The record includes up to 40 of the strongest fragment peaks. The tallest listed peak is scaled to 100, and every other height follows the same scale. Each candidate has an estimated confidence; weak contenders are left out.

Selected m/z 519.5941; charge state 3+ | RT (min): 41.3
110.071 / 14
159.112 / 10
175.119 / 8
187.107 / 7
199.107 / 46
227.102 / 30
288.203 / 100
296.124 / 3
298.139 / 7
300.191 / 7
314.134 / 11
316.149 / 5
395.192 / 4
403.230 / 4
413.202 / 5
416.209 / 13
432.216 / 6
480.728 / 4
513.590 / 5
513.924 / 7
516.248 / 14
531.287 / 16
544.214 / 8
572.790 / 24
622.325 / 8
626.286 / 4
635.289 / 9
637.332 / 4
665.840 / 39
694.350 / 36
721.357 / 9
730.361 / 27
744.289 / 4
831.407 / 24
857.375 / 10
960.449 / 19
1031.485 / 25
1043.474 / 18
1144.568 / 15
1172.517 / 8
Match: PESVLAEHYQDLR
Conf.: almost certain, 99%
Alternatives: nothing close
Modifications: none
Mass error: -1.7 ppm
Share of listed intensity explained: 93%
Bonds covered: 12 of 12
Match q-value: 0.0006
From protein: Nucleoside diphosphate kinase, mitochondrial (NME4, O00746)
Residues: 77-89
Species: Homo sapiens
Termini: one end was not made by the enzyme
Order not shown by the fragments: none
Interpreted peaks:
imm(H) 110.071
SV-CO internal 159.112
y1 175.119
SV internal 187.107
a2 199.107
b2 227.102
y2 288.203
b3-H2O 296.124
ESV-H2O internal 298.139
SVL internal 300.191
b3 314.134
ESV internal 316.149
b4-H2O 395.192
y3 403.230
b4 413.202
y6^2 416.209
b8^2 432.216
y7^2 480.728
p-H2O^3 513.590
p-H2O^3 iso1 513.924
y8^2 516.248
y4 531.287
HYQD internal 544.214
y9^2 572.790
y10^2 622.325
b11-H2O^2 626.286
b11^2 635.289
y11^2 665.840
y5 694.350
y12-H2O^2 721.357
y12^2 730.361
y6 831.407
y7 960.449
y8 1031.485
y9 1144.568

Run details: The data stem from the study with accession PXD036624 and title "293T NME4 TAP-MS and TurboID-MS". The sample originates from Homo sapiens. Sample details: strain: HEK293T; material: cells; treatment: bait: NME4. The peptides result from digestion with trypsin. Spectra were recorded on Q Exactive HF using HCD fragmentation.